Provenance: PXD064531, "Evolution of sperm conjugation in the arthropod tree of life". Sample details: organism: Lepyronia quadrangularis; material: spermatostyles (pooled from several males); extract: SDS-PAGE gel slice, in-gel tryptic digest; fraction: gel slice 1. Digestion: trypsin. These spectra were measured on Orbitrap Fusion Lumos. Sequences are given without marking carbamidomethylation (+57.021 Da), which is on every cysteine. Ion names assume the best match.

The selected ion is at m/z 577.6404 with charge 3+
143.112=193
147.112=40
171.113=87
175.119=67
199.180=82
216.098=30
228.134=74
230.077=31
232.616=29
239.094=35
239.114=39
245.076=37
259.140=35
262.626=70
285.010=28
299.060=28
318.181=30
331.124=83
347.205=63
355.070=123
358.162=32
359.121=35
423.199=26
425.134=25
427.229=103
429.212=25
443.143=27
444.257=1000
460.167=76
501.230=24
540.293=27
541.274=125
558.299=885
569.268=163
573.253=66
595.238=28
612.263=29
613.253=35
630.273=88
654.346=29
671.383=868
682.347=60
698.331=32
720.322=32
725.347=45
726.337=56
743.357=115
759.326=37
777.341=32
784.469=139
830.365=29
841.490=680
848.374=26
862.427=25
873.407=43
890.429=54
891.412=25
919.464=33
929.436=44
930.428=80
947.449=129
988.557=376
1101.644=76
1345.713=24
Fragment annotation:
- 444.26: y4
- 558.30: y5
- 671.38: y6
- 841.49: y8
- 988.56: y9
- 784.47: y7
- 947.45: b9
- 541.27: y5-NH3
- 743.36: b7
- 427.23: y4-NH3
- 630.27: b6
- 171.11: b2
- 331.12: int. TND
- 930.43: b9-NH3
- 460.17: int. TNDE
- 1101.64: y10
- 228.13: int. IN
- 175.12: y1
- 347.21: y3
- 726.34: b7-NH3
- 890.43: b8
- 725.35: b7-H2O
- 929.44: b9-H2O
- 873.41: b8-NH3
- 245.08: int. DE
- 359.12: int. NDE
- 259.14: y2-NH3
- 358.16: int. DEL
- 230.08: int. ND
- 216.10: int. TN
- 318.18: int. LFG
- 612.26: b6-H2O
- 540.29: y5-H2O
- 862.43: a8
- 501.23: b5
- 1345.71: y12
Best match: AVTNDELFGIINPATR
Confidence in the match: 99%
Elemental formula: C76H123N21O25
Calculated monoisotopic mass: 1729.8999 Da
Precursor mass error: -0.3 ppm
Backbone bonds with an ion: 12 of 15
Source protein: Uncharacterized protein (g.22145, A0A1B6GCI3)
Location: 2364-2379
Measured neutral mass: 1729.899 Da
Stretches of unproven order: A1-V2, T3-N4, A14-T15